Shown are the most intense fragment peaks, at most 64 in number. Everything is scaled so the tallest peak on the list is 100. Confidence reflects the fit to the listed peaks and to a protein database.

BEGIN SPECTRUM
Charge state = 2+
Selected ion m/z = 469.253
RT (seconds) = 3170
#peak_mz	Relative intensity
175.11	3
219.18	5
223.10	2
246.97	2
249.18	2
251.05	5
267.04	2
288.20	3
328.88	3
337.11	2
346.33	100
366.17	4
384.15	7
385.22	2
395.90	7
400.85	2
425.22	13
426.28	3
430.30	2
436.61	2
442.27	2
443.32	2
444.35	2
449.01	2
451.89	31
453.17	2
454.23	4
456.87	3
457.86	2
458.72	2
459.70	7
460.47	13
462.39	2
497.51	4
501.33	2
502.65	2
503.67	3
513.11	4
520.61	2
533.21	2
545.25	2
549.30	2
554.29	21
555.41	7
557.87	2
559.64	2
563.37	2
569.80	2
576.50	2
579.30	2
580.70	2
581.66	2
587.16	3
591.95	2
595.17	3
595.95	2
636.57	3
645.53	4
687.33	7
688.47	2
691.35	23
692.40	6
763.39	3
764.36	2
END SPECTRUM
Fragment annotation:
y1: 175.11
a2: 219.18
y2: 288.20
y5 2+: 346.33
b3-H2O: 366.17
b3: 384.15
b3 isotope: 385.22
y3: 425.22
y3 isotope: 426.28
precursor-H2O 2+: 460.47
y4: 554.29
y4 isotope: 555.41
y5: 691.35
y5 isotope: 692.40
b6: 763.39
Best match: FVHEHIR
Match confidence: high
PTMs: none
Molecular formula: C43H64N14O10
Monoisotopic mass: 936.4930 Da
Share of listed intensity explained: 58%
Bond coverage: 5 of 6
Source protein: Peroxidase (KIW84_057374, A0A9D4X3I2)
Protein positions: 45-51
Organism: Pisum sativum
Neutral mass: 936.491 Da
Order not fixed by the main ion series: F1-V2

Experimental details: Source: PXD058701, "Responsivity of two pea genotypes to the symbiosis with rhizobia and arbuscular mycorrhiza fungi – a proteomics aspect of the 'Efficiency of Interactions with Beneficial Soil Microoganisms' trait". The sample was taken from Lathyrus oleraceus. The sample: strain: k-3358 (low responsive); material: root; treatment: Rhizobium leguminosarum bv. viciae RCAM 1026 + arbuscular mycorrhizal fungi; time: 4 weeks growth; medium: non-sterile soil. Proteolysis was carried out with trypsin. Fragmentation: CID; instrument: LTQ Orbitrap. Fragment masses are of low resolution, good to about 0.5 m/z.